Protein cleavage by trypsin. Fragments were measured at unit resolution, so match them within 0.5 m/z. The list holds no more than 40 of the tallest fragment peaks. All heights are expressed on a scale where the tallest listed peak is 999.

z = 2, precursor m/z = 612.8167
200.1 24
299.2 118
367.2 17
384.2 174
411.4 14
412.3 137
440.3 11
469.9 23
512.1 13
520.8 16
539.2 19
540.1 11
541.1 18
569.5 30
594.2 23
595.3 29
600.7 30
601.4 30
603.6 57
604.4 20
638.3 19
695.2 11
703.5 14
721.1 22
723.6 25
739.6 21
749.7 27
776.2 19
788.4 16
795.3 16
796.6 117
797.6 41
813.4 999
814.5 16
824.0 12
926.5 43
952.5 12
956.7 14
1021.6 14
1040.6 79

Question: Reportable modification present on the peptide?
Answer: Modifications to report: none.

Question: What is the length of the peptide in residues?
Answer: 11 residues in total.

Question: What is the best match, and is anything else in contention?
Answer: {"LANIPDSYFGK": 0.99}

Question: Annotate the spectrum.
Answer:
299.2: b3+
384.2: a4+
412.3: b4+
813.4: y7+
814.5: y7+ isotope
926.5: y8+
1040.6: y9+